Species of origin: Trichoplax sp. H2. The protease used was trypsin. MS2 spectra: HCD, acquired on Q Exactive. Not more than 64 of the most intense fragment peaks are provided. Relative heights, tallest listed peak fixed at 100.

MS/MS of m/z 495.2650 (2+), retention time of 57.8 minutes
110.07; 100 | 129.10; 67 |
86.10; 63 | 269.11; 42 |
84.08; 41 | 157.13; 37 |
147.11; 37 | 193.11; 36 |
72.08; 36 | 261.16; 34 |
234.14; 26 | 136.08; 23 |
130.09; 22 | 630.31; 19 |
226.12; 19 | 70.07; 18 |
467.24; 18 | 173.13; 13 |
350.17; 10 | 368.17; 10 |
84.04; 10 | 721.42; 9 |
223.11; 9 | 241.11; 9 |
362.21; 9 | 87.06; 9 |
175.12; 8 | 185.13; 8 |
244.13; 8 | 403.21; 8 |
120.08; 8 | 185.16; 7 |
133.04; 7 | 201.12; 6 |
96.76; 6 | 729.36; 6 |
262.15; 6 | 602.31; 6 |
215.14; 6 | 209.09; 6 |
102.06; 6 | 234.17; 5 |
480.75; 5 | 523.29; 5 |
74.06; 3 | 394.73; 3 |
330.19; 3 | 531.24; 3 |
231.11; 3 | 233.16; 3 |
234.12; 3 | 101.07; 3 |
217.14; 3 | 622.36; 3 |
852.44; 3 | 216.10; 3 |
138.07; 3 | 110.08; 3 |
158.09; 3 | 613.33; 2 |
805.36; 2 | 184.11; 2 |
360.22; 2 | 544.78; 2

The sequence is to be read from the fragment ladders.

Precursor at m/z 495.2650 and 2+, hence neutral mass 988.515 Da.

y series, reading in from the C-terminus, initial value water plus a proton (19.018):
y1 147.11: +128.09 = K
y2 261.16: +114.05 = N
y3 360.22: +99.06 = V
y4 523.29: +163.07 = Y
y5 622.36: +99.07 = V
y6 721.42: +99.06 = V
Between the last y ion and the whole peptide (MH+): 268.10 = a gap that may be H + M (this step gives no order)

Starting from a proton (1.007), the b series reads from the N-terminus:
b2 269.11: +268.10 = a gap that may be H + M (this step gives no order)
b3 368.17: +99.06 = V
b4 467.24: +99.07 = V
b5 630.31: +163.07 = Y
b6 729.36: +99.05 = V
How far from the last b ion to MH+ minus water? 242.15 = a gap that may be K + N (this step gives no order)

What the steps support is [268.10]VVYVNK; they leave the rest open.

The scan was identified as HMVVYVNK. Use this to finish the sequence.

268.10 = HM (calculated 268.099)
Calculated mass 988.516 Da; observed 988.515 Da.

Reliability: high, 99%
Peak annotations:
immonium V	72.08
immonium K-NH3	84.08
immonium N	87.06
immonium H	110.07
y1-H2O	129.10
y1-NH3	130.09
immonium Y	136.08
y1	147.11
internal MV	231.11
b4^2	234.12
a2	241.11
y2-NH3	244.13
y2	261.16
b2	269.11
internal MVV	330.19
b3-H2O	350.17
y3	360.22
internal VVY	362.21
b3	368.17
b4	467.24
y4	523.29
a5	602.31
y5	622.36
b5	630.31
y6	721.42
b6	729.36